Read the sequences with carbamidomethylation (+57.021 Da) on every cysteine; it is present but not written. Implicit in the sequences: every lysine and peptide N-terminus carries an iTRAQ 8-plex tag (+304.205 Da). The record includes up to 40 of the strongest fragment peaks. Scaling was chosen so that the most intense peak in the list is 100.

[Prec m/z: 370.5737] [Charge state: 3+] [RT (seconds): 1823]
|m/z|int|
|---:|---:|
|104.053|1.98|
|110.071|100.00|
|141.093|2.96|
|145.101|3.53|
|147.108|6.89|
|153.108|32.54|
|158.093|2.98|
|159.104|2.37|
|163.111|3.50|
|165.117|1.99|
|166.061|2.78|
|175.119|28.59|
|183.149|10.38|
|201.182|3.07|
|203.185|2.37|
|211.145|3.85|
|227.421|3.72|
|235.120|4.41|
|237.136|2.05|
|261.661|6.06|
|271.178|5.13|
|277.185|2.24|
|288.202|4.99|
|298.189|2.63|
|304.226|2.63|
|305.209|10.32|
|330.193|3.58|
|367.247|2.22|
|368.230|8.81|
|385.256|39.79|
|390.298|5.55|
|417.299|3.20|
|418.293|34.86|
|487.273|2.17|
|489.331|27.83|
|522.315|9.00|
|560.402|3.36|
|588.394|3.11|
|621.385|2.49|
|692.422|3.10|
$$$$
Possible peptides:
- IAVHPLR | 99%
Mods: only the fixed ones
Error: -2.8 ppm
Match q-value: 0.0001
Residues whose order the peaks leave open: none
Peak annotations: 110.07 immonium H, 158.09 y1-NH3, 175.12 y1, 183.15 int. PL-CO, 211.15 int. PL, 235.12 int. HP, 237.14 int. VH, 261.66 y4²⁺, 271.18 y2-NH3, 288.20 y2, 367.25 y3-H2O, 368.23 y3-NH3, 385.26 y3, 390.30 a1, 418.29 b1, 489.33 b2, 522.32 y4, 560.40 a3, 588.39 b3, 621.39 y5, 692.42 y6

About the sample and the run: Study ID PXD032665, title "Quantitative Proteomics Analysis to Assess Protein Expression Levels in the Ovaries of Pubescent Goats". Species of origin: Capra hircus. Conditions of this sample: strain: Anhui white goat; material: ovary; itraq mix: prepubertal and pubertal ovaries. The sample was digested using trypsin. Source instrument: Q Exactive HF.